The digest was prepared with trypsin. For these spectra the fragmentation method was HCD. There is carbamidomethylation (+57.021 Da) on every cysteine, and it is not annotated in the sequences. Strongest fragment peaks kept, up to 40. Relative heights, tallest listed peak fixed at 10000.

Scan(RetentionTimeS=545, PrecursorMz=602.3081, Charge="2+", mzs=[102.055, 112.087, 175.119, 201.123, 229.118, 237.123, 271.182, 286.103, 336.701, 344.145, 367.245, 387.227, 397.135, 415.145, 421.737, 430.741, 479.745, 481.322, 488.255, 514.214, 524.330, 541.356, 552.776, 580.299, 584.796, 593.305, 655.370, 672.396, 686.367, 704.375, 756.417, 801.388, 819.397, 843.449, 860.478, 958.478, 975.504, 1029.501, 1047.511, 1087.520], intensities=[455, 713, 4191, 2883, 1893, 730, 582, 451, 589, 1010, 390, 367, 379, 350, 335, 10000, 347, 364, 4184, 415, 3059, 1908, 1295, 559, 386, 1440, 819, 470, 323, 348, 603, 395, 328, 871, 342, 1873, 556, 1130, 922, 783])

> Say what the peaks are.
175.119 (y1) | 541.356 (y4) | 672.396 (y5) | 336.701 (y5^2+) | 387.227 (y6^2+) | 860.478 (y7) | 430.741 (y7^2+) | 975.504 (y8) | 488.255 (y8^2+) | 552.776 (y9^2+) | 229.118 (b2) | 344.145 (b3) | 1029.501 (b9) | 524.330 (y4-NH3) | 655.370 (y5-NH3) | 756.417 (y6-NH3) | 843.449 (y7-NH3) | 421.737 (y7-H2O^2+) | 958.478 (y8-NH3) | 479.745 (y8-NH3^2+) | 1087.520 (y9-NH3) | 514.214 (b5-H2O) | 201.123 (a2) | 593.305 (precursor-H2O^2+) | 367.245 (internal PIR) | 102.055 (imm. E) | 112.087 (imm. R-NH3)

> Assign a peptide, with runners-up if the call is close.
VEDSTMPIRR
Confidence in the match: 99%

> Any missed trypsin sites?
Yes; the enzyme missed 1, after R9.